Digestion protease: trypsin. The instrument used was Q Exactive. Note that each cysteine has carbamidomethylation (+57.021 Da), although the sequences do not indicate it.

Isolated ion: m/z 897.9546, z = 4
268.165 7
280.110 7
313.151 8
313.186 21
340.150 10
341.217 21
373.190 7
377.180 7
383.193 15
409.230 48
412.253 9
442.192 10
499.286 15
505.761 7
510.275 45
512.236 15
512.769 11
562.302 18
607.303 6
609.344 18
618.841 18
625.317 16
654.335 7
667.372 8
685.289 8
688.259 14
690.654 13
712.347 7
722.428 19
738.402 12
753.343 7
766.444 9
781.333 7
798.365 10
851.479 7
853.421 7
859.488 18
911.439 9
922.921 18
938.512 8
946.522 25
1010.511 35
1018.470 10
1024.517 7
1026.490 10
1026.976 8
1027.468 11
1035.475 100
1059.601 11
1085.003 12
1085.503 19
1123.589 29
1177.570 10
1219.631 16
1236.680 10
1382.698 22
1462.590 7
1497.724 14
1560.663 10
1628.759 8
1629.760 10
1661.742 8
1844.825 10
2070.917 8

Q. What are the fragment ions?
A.
  409.230 y3 +PHR
  510.275 y4 +T
  609.344 y5 +V
  722.428 y6 +L
  859.488 y7 +H
  946.522 y8 +S
  1059.601 y9 +L
  1219.631 y10 +C
  1382.698 y11 +Y
  1497.724 y12 +D
  1628.759 y13 +M
  1844.825 y15 +SE
  922.921 y15++
  1035.475 y17++ +PQ
  690.654 y17+++
  1085.003 y18++ +V
  341.217 b3 +VLQ
  412.253 b4 +A
  499.286 b5 +S
  667.372 b7 +PA
  766.444 b8 +V
  1010.511 b10 +DE
  1123.589 b11 +I
  1236.680 b12 +I
  268.165 internal-PAV
  313.151 internal-PQS
  313.186 internal-LQA
  383.193 internal-PAVD
  442.192 internal-PQSE
  512.236 internal-PAVDE
  625.317 internal-PAVDEI
  688.259 internal-PQSEMD
  1085.503 y18++ 13C
  1629.760 y13 13C

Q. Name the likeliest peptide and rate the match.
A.
* VLQASPAVDEIILAVPQSEMDYCLSHLVTPHR (99%)

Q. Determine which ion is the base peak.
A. m/z 1035.475 is identified as y17++, representing the last 17 residues (PQSEMDYCLSHLVTPHR), charge 2+.

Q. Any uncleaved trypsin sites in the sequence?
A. Zero.

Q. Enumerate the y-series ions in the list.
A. y3, y4, y5, y6, y7, y8, y9, y10, y11, y12, y13, y15, y17 and y18.